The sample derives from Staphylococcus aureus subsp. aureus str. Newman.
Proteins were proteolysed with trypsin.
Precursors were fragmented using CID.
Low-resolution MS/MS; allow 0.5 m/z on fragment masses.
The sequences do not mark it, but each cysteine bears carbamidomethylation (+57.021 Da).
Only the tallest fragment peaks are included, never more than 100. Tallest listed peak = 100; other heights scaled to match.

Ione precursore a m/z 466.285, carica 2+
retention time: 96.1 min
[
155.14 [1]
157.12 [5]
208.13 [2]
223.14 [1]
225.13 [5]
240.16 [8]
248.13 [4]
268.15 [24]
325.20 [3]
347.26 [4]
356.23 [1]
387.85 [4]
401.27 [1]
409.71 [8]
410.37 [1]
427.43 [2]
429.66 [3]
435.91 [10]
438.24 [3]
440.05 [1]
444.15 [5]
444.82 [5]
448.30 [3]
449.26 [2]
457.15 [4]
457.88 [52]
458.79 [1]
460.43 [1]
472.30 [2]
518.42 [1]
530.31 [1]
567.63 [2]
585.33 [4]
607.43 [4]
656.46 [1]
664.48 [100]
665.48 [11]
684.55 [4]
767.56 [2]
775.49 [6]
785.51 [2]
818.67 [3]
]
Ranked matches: none found
Neutral mass: 930.555 Da